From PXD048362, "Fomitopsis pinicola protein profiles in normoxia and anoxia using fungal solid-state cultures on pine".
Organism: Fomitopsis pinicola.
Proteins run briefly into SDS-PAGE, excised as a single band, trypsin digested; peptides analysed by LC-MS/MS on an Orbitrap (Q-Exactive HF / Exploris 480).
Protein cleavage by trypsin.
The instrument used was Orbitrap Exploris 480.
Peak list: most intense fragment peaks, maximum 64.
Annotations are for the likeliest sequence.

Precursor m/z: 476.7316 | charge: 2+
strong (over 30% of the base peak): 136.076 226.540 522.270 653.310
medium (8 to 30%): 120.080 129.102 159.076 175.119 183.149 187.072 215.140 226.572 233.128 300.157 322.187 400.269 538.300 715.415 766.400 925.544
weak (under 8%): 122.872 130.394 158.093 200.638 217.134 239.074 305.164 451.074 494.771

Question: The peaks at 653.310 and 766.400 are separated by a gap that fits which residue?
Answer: Gap: 113.090 | Match: leucine or isoleucine (L/I) | Residue mass: 113.084

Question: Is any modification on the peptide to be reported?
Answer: No, nothing to report.

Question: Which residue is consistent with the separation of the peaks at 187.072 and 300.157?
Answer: The match is leucine or isoleucine (L/I): gap 113.085, residue mass 113.084.

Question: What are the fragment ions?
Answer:
* 653.310 = y5
* 522.270 = y4
* 322.187 = y2
* 159.076 = a2
* 187.072 = b2
* 175.119 = y1
* 766.400 = y6
* 120.080 = imm. F
* 300.157 = b3
* 305.164 = y2-NH3
* 158.093 = y1-NH3

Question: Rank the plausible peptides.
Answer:
#1 DAIMAEFR: 0.99

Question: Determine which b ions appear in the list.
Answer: b2 and b3.

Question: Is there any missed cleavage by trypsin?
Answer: Missed cleavages: none.